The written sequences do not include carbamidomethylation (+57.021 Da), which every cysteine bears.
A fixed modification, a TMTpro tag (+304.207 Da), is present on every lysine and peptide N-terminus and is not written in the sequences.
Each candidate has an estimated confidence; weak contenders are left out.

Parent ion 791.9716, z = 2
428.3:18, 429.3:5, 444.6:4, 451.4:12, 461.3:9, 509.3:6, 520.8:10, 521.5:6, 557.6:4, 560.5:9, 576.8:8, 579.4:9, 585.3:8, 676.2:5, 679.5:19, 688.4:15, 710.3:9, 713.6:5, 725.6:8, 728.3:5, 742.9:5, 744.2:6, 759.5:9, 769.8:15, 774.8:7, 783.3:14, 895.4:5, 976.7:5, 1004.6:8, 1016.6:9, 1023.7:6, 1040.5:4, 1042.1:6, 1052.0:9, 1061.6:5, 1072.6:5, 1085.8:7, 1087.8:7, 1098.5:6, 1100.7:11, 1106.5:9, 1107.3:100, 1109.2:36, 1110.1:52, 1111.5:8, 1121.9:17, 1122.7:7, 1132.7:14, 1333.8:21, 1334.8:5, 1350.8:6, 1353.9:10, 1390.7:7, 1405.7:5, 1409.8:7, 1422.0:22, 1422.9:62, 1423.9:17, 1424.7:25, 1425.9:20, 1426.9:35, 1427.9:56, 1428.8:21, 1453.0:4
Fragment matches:
688.4	b3
1132.7	b8
783.3	parent-H2O 2+
451.4	y1
759.5	b4
579.4	y3
710.3	y4
560.5	b2
461.3	b1
1004.6	b6
1023.7	y7
895.4	y6
1061.6	b7
976.7	a6
Leading candidate: RVQANMGAK (prob. 0.90)
Molecular formula: C55[13C]14H121N17[15N]4O18S | Monoisotopic mass: 1581.9270 Da | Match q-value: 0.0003 | Protein: Methylmalonate-semialdehyde/malonate-semialdehyde dehydrogenase [acylating], mitochondrial (Aldh6a1, Q9EQ20) | Protein positions: 279-287 | Species: Mus musculus | Stretches of unproven order: none

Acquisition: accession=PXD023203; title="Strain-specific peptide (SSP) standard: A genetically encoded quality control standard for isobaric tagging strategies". Organism of origin: Mus musculus. Sample conditions: material: liver; mixed channels: liver from 8 mouse strains (129S1/SvImJ, A/J, C57BL/6J, CAST/EiJ, NOD/ShiLtJ, NZO/HlLtJ, PWK/PhJ, WSB/EiJ). Proteins were subjected to digestion with trypsin. Precursors were fragmented using CID; instrument: Orbitrap Eclipse. Fragments were measured at unit resolution, so match them within 0.5 m/z.